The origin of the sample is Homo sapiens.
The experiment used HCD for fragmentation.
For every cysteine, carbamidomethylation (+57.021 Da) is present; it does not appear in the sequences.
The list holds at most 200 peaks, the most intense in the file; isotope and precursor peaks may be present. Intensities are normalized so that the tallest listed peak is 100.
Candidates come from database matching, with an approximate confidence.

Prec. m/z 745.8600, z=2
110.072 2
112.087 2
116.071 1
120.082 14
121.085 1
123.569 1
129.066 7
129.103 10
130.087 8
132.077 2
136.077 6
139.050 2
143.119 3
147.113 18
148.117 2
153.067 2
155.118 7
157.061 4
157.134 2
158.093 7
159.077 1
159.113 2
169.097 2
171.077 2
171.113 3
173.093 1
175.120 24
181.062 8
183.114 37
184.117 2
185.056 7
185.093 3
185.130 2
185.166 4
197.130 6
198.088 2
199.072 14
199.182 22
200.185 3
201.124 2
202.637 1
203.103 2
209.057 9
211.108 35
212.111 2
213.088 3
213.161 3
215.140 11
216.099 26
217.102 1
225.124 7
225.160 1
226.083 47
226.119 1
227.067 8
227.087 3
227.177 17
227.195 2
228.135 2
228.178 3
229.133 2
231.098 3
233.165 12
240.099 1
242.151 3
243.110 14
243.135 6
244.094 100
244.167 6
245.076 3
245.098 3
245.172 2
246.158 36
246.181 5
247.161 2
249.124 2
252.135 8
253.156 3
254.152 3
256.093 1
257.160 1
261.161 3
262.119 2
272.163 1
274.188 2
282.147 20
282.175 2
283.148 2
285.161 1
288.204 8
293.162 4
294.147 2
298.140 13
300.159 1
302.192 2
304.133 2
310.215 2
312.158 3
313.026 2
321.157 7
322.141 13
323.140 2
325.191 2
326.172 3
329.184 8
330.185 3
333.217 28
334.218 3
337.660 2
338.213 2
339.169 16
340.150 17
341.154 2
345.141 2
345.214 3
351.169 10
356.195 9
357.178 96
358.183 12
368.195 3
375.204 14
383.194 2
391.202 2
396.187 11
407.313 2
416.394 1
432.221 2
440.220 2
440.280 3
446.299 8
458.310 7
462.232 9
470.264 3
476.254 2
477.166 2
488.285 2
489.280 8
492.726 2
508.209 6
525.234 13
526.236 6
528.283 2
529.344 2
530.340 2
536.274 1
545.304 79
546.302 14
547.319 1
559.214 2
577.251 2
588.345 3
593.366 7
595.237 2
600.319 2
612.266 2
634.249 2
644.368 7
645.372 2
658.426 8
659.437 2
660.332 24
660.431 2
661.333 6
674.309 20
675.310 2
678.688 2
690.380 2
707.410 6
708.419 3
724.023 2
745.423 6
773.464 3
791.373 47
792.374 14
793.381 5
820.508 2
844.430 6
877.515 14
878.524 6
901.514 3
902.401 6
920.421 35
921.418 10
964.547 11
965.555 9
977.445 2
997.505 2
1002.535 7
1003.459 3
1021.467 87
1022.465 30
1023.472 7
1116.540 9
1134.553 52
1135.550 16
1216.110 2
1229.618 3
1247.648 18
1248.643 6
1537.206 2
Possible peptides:
1. NQ(deam)LLTEMDGLEAR (possible)
2. N(deam)QLLTEMDGLEAR (unlikely)
The peaks do not settle the modification site.
Organism: Homo sapiens | Neutral mass: 1489.705 Da
Annotated peaks for the first candidate:
- 244.09: b2
- 357.18: b3
- 1021.47: y9
- 545.30: y5
- 1134.55: y10
- 791.37: y7
- 226.08: b2-H2O
- 246.16: y2
- 920.42: y8
- 1022.47: y9 isotope
- 216.10: a2
- 175.12: y1
- 660.33: y6
- 199.18: internal LL-CO
- 282.15: internal GLE-H2O
- 1247.65: y11
- 340.15: b3-NH3
- 227.18: internal LL
- 339.17: b3-H2O
- 1135.55: y10 isotope
- 375.20: y3
- 546.30: y5 isotope
- 792.37: y7 isotope
- 358.18: b3 isotope
- 396.19: y7²⁺
- 215.14: internal LT
- 921.42: y8 isotope
- 1116.54: b10
- 227.07: b2-NH3
- 329.18: a3
- 1023.47: y9 2nd isotope
- 158.09: y1-NH3
- 197.13: internal LT-H2O
- 902.40: y8-H2O
- 1248.64: y11 isotope
- 243.14: internal Q(deam)L
- 661.33: y6 isotope
- 793.38: y7 2nd isotope
- 227.09: b2-H2O isotope
- 245.10: b2 isotope
- 171.11: internal GL
- 143.12: internal GL-CO
- 470.26: b4
- 213.09: internal TE-H2O
- 231.10: internal TE
- 200.19: internal LL-CO isotope
- 1229.62: y11-H2O
- 228.18: internal LL isotope
- 330.19: a3 isotope
- 1003.46: b9
- 283.15: internal GLE-H2O isotope
- 528.28: y5-NH3
- 488.29: y4
- 203.10: internal TE-CO
- 229.13: y2-NH3
- 341.15: b3-NH3 isotope
- 477.17: internal TEMD
- 112.09: immonium R-NH3
- 247.16: y2 isotope
- 217.10: a2 isotope
- 300.16: internal GLE